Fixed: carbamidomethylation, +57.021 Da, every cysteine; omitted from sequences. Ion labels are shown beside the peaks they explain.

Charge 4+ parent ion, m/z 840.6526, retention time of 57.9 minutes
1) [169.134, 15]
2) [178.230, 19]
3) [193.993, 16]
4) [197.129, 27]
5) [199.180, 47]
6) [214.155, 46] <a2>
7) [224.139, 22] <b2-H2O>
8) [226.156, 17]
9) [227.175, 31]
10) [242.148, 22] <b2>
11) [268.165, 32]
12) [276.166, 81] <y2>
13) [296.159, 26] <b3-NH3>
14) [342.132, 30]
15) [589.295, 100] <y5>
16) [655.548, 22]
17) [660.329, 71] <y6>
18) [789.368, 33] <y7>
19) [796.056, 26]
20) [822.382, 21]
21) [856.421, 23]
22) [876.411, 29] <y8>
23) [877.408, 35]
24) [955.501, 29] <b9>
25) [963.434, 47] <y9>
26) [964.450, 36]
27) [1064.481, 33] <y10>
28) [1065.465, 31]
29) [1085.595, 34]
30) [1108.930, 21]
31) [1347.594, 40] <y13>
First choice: QLAALTLEDEEEVKKEADPGETSSEAPSETR [very likely, 90%]
Molecular formula: C139H227N37O59 | Explained intensity: 55% | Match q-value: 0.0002 | Observed mass: 3358.581 Da | Order taken from the database: Q1-L2, A3-D9, E10-D18, P19-E21, P27-E29, T30-R31

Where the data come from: Sampled organism(s): Mus musculus. The sample: strain: C57; material: sensorimotor cortex homogenate; treatment: alpha-synuclein preformed fibrils; time: 3 months post-injection; extract: phosphopeptide enrichment (PolyMAC). enzyme=trypsin. The measurements used Orbitrap Fusion Lumos as the mass spectrometer and HCD for fragmentation.